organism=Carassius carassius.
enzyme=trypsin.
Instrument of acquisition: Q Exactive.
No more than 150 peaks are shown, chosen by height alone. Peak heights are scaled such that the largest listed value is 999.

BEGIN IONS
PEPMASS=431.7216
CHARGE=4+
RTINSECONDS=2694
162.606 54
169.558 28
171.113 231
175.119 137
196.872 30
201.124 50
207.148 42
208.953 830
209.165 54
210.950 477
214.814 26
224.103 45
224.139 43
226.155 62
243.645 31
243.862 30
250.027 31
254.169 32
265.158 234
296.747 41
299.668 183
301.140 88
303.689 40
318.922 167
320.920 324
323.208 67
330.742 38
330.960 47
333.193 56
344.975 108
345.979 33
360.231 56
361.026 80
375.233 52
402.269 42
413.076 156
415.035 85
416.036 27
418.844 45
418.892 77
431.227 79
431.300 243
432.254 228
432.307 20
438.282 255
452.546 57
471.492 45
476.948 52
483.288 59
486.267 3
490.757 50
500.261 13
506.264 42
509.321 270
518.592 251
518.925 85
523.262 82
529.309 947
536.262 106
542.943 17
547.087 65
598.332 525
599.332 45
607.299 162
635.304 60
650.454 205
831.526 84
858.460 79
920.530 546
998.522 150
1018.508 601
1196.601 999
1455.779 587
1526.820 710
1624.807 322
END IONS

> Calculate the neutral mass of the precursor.
First m/z − 1.00728, then × 4: 1722.857 Da.

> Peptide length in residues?
15 residues long.

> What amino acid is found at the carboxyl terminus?
R, that is, arginine.

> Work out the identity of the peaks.
m/z 175.119: y1 +R
m/z 375.233: y3 +SL
m/z 529.309: y5 +PG
m/z 265.158: y5^2
m/z 1018.508: y9
m/z 452.546: y11^3 +RT(ph)
m/z 518.592: y13^3 +VV
m/z 1624.807: y14 +A
m/z 171.113: b2 +VA
m/z 598.332: y6-H3PO4
m/z 299.668: y6-H3PO4^2
m/z 920.530: y9-H3PO4
m/z 1455.779: y13-H3PO4
m/z 1526.820: y14-H3PO4
m/z 201.124: internal-SL
m/z 226.155: internal-PK
m/z 323.208: internal-PPK
m/z 536.262: internal-VVRT(ph)
m/z 518.925: y13^3 M+1
m/z 599.332: y6-H3PO4 M+1

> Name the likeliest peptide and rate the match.
VAVVRT(ph)PPKS(ph)PGSLR (99%)